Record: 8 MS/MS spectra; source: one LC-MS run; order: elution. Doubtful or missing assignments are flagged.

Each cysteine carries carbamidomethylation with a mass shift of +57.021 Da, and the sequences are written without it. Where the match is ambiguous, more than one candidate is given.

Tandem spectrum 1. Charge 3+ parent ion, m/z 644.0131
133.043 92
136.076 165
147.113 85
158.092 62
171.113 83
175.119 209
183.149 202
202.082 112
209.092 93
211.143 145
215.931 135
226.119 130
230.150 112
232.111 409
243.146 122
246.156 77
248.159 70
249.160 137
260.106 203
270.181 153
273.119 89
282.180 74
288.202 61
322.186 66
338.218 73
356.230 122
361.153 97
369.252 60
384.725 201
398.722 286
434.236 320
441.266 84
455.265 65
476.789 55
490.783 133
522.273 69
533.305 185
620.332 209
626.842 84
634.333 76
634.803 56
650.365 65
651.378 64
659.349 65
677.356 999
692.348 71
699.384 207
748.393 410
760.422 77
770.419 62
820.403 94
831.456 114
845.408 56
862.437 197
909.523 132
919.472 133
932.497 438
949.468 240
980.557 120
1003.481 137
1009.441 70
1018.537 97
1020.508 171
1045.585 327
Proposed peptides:
#1 CVTKPLPIASNAGSVSTAR as its M+1 isotope [secure]
Backbone bonds with an ion: 14 of 18
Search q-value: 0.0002
Labelled peaks:
* 133.043 = a1
* 158.092 = y1-NH3
* 175.119 = y1
* 183.149 = int. PL-CO
* 202.082 = int. SN
* 211.143 = int. PL
* 230.150 = int. TK
* 232.111 = a2
* 246.156 = y2
* 260.106 = b2
* 273.119 = int. ASN
* 282.180 = int. PIA
* 361.153 = b3
* 398.722 = b7^2
* 434.236 = y4
* 455.265 = b8^2
* 490.783 = b9^2
* 533.305 = y5
* 620.332 = y6
* 626.842 = b12^2
* 659.349 = y7-H2O
* 677.356 = y7
* 699.384 = b6
* 748.393 = y8
* 845.408 = y9-NH3
* 862.437 = y9
* 909.523 = b8
* 949.468 = y10
* 980.557 = b9
* 1003.481 = y11-NH3
* 1020.508 = y11

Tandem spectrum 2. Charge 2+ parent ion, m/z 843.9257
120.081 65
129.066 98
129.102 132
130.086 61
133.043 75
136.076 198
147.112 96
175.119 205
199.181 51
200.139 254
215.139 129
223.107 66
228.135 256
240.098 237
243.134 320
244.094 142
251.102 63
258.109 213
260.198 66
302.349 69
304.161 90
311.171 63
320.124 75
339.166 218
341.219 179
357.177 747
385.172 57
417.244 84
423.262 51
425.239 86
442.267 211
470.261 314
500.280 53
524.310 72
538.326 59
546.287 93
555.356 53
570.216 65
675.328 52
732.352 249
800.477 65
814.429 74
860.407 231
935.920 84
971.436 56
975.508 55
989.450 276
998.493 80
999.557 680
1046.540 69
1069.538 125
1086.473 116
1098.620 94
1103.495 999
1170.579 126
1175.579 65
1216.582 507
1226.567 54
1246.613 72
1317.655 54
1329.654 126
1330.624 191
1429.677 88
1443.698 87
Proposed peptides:
#1 LENLINEQGEEIER as its M+1 isotope [secure]
Backbone bonds with an ion: 12 of 13
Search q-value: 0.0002
Labelled peaks:
* 175.119 = y1
* 200.139 = int. NL-CO
* 215.139 = a2
* 228.135 = int. NL
* 240.098 = int. EQ-H2O
* 243.134 = b2
* 244.094 = int. EN
* 258.109 = int. EQ
* 304.161 = y2
* 339.166 = b3-H2O
* 341.219 = int. NLI
* 357.177 = b3
* 417.244 = y3
* 442.267 = a4
* 470.261 = b4
* 546.287 = y4
* 675.328 = y5
* 732.352 = y6
* 860.407 = y7
* 971.436 = y8-H2O
* 989.450 = y8
* 1086.473 = y9-NH3
* 1103.495 = y9
* 1216.582 = y10
* 1329.654 = y11
* 1443.698 = y12

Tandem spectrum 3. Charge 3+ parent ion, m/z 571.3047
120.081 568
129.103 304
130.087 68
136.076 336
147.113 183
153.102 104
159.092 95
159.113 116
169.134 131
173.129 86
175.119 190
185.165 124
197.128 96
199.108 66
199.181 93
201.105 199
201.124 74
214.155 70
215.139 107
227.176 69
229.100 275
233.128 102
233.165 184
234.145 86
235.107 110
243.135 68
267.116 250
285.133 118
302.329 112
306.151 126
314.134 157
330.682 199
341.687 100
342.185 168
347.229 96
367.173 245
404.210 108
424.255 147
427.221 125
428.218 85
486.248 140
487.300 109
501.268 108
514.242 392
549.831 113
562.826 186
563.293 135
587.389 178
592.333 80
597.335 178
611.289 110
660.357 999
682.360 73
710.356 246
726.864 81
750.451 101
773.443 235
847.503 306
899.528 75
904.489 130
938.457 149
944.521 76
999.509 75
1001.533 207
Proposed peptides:
#1 TQHFPVPMLPSELSK as its M+1 isotope [secure]
Backbone bonds with an ion: 10 of 14
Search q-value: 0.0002
Labelled peaks:
* 120.081 = imm F
* 129.103 = y1-H2O
* 130.087 = y1-NH3
* 147.113 = y1
* 169.134 = int. PV-CO
* 173.129 = int. LS-CO
* 197.128 = int. PV
* 201.105 = int. PM-CO
* 201.124 = int. LS
* 215.139 = int. EL-CO
* 229.100 = int. PM
* 234.145 = y2
* 243.135 = int. EL
* 285.133 = int. HF
* 306.151 = b5^2
* 314.134 = int. PSE
* 330.682 = y6^2
* 342.185 = int. PML
* 347.229 = y3
* 367.173 = b3
* 404.210 = b7^2
* 427.221 = int. LPSE
* 486.248 = a4
* 501.268 = y9^2
* 514.242 = b4
* 611.289 = b5
* 660.357 = y6
* 710.356 = b6
* 773.443 = y7
* 904.489 = y8
* 938.457 = b8
* 1001.533 = y9

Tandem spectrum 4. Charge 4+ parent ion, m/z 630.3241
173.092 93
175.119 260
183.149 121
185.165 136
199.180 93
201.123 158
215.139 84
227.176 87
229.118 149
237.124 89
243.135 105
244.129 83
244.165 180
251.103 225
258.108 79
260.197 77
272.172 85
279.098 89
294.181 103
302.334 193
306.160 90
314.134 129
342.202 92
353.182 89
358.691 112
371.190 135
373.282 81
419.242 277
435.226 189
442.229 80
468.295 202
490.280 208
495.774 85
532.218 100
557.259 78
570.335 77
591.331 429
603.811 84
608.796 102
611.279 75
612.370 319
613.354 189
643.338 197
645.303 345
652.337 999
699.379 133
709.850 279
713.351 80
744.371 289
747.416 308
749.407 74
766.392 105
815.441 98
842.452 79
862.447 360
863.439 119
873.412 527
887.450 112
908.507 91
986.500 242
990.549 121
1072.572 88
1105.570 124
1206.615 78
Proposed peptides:
#1 AGCKDIVELLDPTDKDGVTALMR as its M+1 isotope [secure]
Backbone bonds with an ion: 17 of 22
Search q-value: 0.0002
Labelled peaks:
* 173.092 = int. TA
* 175.119 = y1
* 199.180 = int. LL-CO
* 201.123 = int. VT
* 215.139 = int. EL-CO
* 227.176 = int. LL
* 229.118 = int. DI
* 243.135 = int. EL
* 244.129 = int. KD
* 306.160 = y2
* 314.134 = int. DPT
* 342.202 = int. IVE
* 419.242 = y3
* 435.226 = y12^3
* 442.229 = int. PTDK
* 490.280 = y4
* 495.774 = y9^2
* 532.218 = b5
* 557.259 = int. PTDKD
* 591.331 = y5
* 603.811 = y11^2
* 643.338 = y12-H2O^2
* 645.303 = b6
* 652.337 = y12^2
* 709.850 = y13^2
* 744.371 = b7
* 747.416 = y7
* 766.392 = y14^2
* 862.447 = y8
* 873.412 = b8
* 887.450 = y16^2
* 986.500 = b9
* 990.549 = y9
* 1105.570 = y10
* 1206.615 = y11

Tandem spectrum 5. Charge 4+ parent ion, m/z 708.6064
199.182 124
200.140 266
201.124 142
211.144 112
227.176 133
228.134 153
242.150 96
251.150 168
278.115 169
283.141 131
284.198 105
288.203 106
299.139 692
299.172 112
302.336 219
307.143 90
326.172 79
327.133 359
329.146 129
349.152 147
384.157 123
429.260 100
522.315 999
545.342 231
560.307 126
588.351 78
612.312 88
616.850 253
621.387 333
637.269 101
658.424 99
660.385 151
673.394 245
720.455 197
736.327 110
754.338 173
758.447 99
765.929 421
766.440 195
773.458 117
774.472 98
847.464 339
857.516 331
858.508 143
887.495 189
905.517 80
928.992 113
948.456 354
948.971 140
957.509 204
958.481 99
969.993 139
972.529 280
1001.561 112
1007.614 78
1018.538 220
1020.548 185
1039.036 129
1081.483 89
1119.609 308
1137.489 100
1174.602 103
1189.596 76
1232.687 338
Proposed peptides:
#1 YYVGDGVYGYYNAILFDHVVPHLR as its M+1 isotope [secure]
Backbone bonds with an ion: 16 of 23
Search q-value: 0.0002
Labelled peaks:
* 199.182 = int. IL-CO
* 227.176 = int. IL
* 251.150 = int. HL
* 278.115 = int. YN
* 288.203 = y2
* 299.139 = a2
* 299.172 = int. NAI
* 327.133 = b2
* 329.146 = int. VGDG
* 349.152 = int. YNA
* 384.157 = int. YGY
* 429.260 = y7^2
* 522.315 = y4
* 560.307 = y9^2
* 616.850 = y10^2
* 621.387 = y5
* 637.269 = b6-H2O
* 673.394 = y11^2
* 720.455 = y6
* 736.327 = b7-H2O
* 754.338 = b7
* 765.929 = y13^2
* 847.464 = y14^2
* 857.516 = y7
* 928.992 = y15^2
* 957.509 = y16^2
* 972.529 = y8
* 1039.036 = y17^2
* 1119.609 = y9
* 1137.489 = b10
* 1174.602 = y20^2
* 1232.687 = y10

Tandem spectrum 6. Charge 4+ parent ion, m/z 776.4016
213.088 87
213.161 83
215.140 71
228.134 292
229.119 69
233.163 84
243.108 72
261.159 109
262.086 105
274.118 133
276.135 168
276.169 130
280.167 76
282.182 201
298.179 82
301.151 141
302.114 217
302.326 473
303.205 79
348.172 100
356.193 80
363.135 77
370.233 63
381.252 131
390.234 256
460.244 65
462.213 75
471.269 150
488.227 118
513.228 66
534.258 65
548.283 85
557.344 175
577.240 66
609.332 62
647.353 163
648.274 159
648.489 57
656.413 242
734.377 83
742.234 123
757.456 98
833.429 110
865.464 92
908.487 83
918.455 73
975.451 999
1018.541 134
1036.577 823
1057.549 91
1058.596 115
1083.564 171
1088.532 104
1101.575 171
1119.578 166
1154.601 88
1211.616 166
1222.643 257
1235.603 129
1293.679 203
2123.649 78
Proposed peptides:
#1 KFPALVTCTTIDWFQAWPHEALVSVGK as its M+1 isotope [favoured]
#2 KFPALVTCTTIDWFQ(deam)AWPHEALVSVGK [outside chance]
Labelled peaks for the first candidate:
* 276.169 = b2
* 282.182 = int. PAL
* 303.205 = y3
* 356.193 = b3-NH3
* 363.135 = int. TCT
* 370.233 = b7-H2O^2
* 381.252 = int. PALV
* 390.234 = y4
* 462.213 = int. WFQ
* 548.283 = int. PHEAL
* 557.344 = b5
* 577.240 = int. DWFQ
* 647.353 = y12^2
* 656.413 = b6
* 757.456 = b7
* 1018.541 = b9
* 1036.577 = y10
* 1101.575 = b10-H2O
* 1119.578 = b10
* 1222.643 = y11
* 1293.679 = y12

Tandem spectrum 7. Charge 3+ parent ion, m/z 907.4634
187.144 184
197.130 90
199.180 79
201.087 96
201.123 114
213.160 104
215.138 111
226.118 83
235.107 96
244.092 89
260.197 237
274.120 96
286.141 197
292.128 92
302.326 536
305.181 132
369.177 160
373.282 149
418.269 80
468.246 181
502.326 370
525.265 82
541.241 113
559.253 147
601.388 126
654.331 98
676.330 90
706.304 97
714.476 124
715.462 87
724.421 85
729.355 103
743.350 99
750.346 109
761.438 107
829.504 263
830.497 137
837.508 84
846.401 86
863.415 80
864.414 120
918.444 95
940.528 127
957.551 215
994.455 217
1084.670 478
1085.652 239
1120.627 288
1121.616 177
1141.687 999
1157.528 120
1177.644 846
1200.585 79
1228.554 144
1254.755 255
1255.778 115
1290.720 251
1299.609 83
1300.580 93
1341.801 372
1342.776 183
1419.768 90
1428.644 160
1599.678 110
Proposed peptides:
#1 DKYGNTALMYAAELGYQDLVEILK as its M+2 isotope [secure]
Backbone bonds with an ion: 16 of 23
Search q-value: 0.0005
Labelled peaks:
* 187.144 = y3^2
* 226.118 = b2-H2O
* 260.197 = y2
* 373.282 = y3
* 502.326 = y4
* 601.388 = y5
* 706.304 = b13-NH3^2
* 714.476 = y6
* 750.346 = b7
* 829.504 = y7
* 846.401 = b8-NH3
* 863.415 = b8
* 864.414 = b8 M+1
* 940.528 = y8-NH3
* 957.551 = y8
* 994.455 = b9
* 1120.627 = y9
* 1157.528 = b10
* 1177.644 = y10
* 1228.554 = b11
* 1290.720 = y11
* 1299.609 = b12
* 1419.768 = y12
* 1428.644 = b13

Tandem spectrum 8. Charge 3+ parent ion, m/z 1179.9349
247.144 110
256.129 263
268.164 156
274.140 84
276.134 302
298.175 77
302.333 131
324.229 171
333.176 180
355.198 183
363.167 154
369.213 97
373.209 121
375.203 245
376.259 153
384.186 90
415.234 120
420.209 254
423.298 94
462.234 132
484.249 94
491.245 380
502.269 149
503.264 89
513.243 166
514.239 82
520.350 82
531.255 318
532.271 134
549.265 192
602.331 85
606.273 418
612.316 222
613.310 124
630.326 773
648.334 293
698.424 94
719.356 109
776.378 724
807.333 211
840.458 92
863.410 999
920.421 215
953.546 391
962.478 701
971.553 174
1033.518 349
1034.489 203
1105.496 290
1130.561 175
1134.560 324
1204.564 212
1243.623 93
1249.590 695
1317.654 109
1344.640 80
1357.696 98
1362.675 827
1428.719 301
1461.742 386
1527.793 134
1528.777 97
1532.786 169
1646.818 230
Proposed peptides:
#1 VFQSSVPLLPVTAYCDINAVIDTAVSGLDASDAK as its M+1 isotope [secure]
Backbone bonds with an ion: 21 of 33
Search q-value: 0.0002
Labelled peaks:
* 247.144 = b2
* 256.129 = int. SSV-H2O
* 274.140 = int. SSV
* 276.134 = int. FQ
* 298.175 = int. PVT
* 324.229 = int. PLL
* 333.176 = y3
* 363.167 = int. FQS
* 369.213 = int. PVTA
* 375.203 = b3
* 420.209 = y4
* 423.298 = int. VPLL
* 462.234 = b4
* 491.245 = y5
* 520.350 = int. PLLPV
* 531.255 = b5-H2O
* 549.265 = b5
* 606.273 = y6
* 630.326 = b6-H2O
* 648.334 = b6
* 719.356 = y7
* 776.378 = y8
* 840.458 = b8-H2O
* 863.410 = y9
* 953.546 = b9-H2O
* 962.478 = y10
* 971.553 = b9
* 1033.518 = y11
* 1134.560 = y12
* 1249.590 = y13
* 1362.675 = y14
* 1461.742 = y15
* 1532.786 = y16
* 1646.818 = y17

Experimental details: Organism(s): Giardia duodenalis assemblage B. Trophozoite pellets lysed in 8 M urea, reduced, alkylated, acetone precipitated, trypsin digested; 500 ng injected in triplicate on EASY-nLC 1000 C18 60 min gradient, Q Exactive HF, top-15 data-dependent acquisition. The sample: strain: WBC6; material: trophozoites; genotype: wild type (untransfected); medium: modified TYI-S-33. Proteins were proteolysed with trypsin. Data were collected with HCD fragmentation on Q Exactive HF.